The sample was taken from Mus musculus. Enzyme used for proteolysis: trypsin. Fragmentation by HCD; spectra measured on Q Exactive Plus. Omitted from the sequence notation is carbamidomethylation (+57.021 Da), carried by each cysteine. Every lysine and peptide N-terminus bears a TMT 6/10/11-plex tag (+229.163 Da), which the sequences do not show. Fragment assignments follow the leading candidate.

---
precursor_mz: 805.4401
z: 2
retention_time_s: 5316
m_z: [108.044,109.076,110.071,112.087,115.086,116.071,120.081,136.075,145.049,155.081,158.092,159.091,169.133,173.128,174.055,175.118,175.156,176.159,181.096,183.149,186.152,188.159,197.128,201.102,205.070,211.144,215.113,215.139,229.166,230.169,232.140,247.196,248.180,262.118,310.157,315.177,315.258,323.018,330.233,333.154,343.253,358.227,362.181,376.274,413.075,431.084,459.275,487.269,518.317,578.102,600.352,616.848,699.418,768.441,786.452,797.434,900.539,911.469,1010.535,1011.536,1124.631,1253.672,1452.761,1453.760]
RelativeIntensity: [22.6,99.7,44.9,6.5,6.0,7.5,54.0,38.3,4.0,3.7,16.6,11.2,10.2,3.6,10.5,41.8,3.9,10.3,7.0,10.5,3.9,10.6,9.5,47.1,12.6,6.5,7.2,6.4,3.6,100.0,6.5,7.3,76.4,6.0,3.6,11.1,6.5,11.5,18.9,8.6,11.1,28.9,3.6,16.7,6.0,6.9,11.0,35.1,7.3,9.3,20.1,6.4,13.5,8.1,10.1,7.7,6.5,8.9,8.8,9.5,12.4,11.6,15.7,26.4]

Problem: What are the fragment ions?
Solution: y1 +R 175.118, y2 +G 232.140, y8 911.469, y9 +V 1010.535, b1 +Q 358.227, b2 +E 487.269, b3 +I 600.352, b4 +V 699.418, b5 +S 786.452, y1-NH3 158.092, y2-NH3 215.113, y3-NH3 362.181, b5-H2O 768.441, a1 330.233, a2 459.275, int FNA 333.154, Imm-R-NH3 112.087, Imm-F 120.081, tag ion 230.169, y9 iso1 1011.536

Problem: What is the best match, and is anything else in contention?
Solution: QEIVSLFNAFGR
Confidence: 90%
Could also be: none close

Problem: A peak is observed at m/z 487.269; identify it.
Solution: Ion: b2. m/z: 487.269. Corresponds to the first 2 residues (QE), charge 1+.

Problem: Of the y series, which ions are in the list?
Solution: y1, y2, y8 and y9.

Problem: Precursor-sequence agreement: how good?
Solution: Calculation gives m/z 805.4486, hence an error of -10.6 ppm.

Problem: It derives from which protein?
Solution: ERO1-like protein alpha (Ero1a, Q8R180), residues 434 to 445.